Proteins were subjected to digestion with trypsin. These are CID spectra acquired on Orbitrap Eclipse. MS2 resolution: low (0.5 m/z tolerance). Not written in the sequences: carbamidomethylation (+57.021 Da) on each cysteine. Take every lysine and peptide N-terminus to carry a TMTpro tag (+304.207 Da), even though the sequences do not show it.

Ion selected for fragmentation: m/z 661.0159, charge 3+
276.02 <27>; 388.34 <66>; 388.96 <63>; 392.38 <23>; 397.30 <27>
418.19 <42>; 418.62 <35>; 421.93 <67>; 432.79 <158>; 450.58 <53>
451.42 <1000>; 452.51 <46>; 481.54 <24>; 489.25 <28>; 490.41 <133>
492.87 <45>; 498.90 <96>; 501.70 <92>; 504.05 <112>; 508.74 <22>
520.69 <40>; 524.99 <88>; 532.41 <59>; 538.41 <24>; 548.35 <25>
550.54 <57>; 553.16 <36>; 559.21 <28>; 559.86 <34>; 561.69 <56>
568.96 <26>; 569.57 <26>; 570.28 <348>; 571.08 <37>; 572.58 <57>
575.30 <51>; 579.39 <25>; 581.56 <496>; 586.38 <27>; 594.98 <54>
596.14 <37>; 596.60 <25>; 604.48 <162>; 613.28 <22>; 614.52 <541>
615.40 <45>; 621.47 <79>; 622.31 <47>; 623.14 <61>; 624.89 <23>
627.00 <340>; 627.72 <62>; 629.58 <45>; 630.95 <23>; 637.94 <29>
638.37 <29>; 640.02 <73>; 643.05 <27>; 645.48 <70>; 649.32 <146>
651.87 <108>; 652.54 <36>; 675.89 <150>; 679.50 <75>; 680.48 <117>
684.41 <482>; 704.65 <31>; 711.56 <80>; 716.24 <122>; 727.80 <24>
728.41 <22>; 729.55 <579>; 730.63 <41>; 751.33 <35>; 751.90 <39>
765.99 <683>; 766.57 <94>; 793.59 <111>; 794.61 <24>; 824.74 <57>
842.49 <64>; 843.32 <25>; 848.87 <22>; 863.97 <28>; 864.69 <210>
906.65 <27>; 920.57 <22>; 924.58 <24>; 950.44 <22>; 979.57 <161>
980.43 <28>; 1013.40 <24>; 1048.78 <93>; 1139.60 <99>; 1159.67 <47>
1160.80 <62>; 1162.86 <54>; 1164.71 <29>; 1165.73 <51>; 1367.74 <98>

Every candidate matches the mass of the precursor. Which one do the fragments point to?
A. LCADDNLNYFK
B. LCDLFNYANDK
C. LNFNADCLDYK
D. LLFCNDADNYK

Option C: LNFNADCLDYK. The counts of b and y ions that match are 3 for A, 4 for B, 17 for C and 9 for D.

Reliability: 0.99
Fragment assignments: 432.79 is b5^2; 451.42 is y1; 452.51 is y1 M+1; 490.41 is b6^2; 501.70 is y5^2; 532.41 is b2; 570.28 is b7^2; 594.98 is y7^2; 614.52 is y2; 615.40 is y2 M+1; 627.00 is b8^2; 651.87 is y8^2; 679.50 is b3; 684.41 is b9^2; 711.56 is y3-H2O; 729.55 is y3; 730.63 is y3 M+1; 765.99 is b10^2; 793.59 is b4; 794.61 is b4 M+1; 864.69 is b5; 979.57 is b6; 980.43 is b6 M+1; 1139.60 is b7; 1367.74 is b9